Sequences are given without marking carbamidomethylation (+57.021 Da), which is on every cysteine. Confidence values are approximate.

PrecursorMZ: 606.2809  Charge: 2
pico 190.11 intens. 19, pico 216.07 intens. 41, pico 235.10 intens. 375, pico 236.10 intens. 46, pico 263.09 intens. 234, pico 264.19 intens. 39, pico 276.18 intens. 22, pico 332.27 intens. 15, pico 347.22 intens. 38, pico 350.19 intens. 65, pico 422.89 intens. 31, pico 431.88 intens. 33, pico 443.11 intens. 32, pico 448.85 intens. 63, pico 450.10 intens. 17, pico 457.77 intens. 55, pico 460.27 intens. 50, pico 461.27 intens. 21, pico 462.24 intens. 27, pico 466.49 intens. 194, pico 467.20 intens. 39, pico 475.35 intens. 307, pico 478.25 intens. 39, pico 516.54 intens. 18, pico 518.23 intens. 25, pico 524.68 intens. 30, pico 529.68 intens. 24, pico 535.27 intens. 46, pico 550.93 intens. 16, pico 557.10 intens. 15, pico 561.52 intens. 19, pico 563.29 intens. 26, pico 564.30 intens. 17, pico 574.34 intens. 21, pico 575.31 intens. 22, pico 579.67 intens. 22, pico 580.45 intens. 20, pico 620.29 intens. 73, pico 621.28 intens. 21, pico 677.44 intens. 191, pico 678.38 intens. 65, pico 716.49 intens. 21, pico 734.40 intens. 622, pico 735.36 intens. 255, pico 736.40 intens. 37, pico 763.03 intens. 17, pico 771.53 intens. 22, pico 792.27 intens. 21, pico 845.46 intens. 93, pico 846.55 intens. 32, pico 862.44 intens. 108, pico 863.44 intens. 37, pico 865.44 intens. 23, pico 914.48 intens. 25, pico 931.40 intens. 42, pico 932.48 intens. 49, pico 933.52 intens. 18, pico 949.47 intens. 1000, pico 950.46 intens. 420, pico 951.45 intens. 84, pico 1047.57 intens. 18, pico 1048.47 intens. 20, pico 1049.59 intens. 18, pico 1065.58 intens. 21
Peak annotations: 276.18: y2 +EK; 347.22: y3 +A; 462.24: y4 +D; 563.29: y5 +T; 620.29: y6 +G; 677.44: y7 +G; 734.40: y8 +G; 862.44: y9 +Q; 431.88: y9^2; 949.47: y10 +S; 475.35: y10^2; 263.09: b2 +YV; 350.19: b3 +S; 478.25: b4 +Q; 535.27: b5 +G; 865.44: b9; 1065.58: b11 +AE; 845.46: y9-NH3; 931.40: y10-H2O; 932.48: y10-NH3; 466.49: y10-H2O^2; 460.27: b4-H2O; 518.23: b5-NH3; 574.34: b6-H2O; 575.31: b6-NH3; 235.10: a2; 678.38: y7+i; 735.36: y8+i; 846.55: y9-NH3+i; 863.44: y9+i; 933.52: y10-NH3+i; 950.46: y10+i
Peptide matches:
1. YVSQGGGTDAEK - 99%
Precursor mass error: +0.5 ppm; Explained intensity: 83%; Bonds covered: 10 of 11; Taxon: Mesomycoplasma hyopneumoniae; Precursor neutral mass: 1210.547 Da; Residues whose order the peaks leave open: Y1-V2

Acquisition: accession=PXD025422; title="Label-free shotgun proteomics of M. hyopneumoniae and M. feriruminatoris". Species in the dataset: Mesomycoplasma hyopneumoniae 232 and Mycoplasma feriruminatoris. Recorded for this sample: strain: 232; material: cells; medium: Hayflick medium without glucose with 0.5% sodium pyruvate; time: 48 h growth. Protein digestion was performed with trypsin. Fragmentation was carried out by CID, with LTQ Orbitrap Velos as the instrument. Expect fragment mass errors of up to 0.5 m/z.